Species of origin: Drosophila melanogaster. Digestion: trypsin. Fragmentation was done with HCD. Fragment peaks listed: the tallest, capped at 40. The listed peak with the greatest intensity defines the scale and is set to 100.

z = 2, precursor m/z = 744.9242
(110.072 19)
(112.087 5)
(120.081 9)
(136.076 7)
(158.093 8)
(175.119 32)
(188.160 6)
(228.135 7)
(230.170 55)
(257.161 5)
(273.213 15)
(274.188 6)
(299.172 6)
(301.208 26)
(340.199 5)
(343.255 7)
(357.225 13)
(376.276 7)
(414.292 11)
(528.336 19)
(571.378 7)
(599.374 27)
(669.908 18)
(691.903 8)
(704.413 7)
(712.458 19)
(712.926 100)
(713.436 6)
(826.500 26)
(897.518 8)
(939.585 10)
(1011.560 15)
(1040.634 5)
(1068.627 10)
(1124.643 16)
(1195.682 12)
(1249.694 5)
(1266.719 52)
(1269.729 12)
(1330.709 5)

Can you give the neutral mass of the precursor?
That works out to 1487.834 Da: (m/z − 1.00728) × 2.

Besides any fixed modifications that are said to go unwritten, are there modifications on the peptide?
Yes, the peptide carries a TMT 6/10/11-plex tag on the N-terminus and oxidation on M9.

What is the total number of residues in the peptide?
Residues: 11.

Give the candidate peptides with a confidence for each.
(tmt)-ALNAINLEM(ox)VR [almost certain]

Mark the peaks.
- 175.12: y1
- 274.19: y2
- 301.21: b1
- 414.29: b2
- 528.34: b3
- 599.37: b4
- 712.46: b5
- 826.50: b6
- 939.59: b7
- 1068.63: b8
- 158.09: y1-NH3
- 257.16: y2-NH3
- 357.23: y3-CH4SO
- 897.52: y8-CH4SO
- 1011.56: y9-CH4SO
- 1124.64: y10-CH4SO
- 273.21: a1
- 571.38: a4
- 1040.63: a8
- 712.93: precursor-CH4SO++
- 299.17: internal-LNA
- 112.09: Imm-R-NH3
- 230.17: whole tag

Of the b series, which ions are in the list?
b1, b2, b3, b4, b5, b6, b7 and b8.

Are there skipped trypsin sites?
None present.

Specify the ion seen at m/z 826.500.
The ion at m/z 826.500 is b6, corresponding to the first 6 residues (ALNAIN), charge 1+.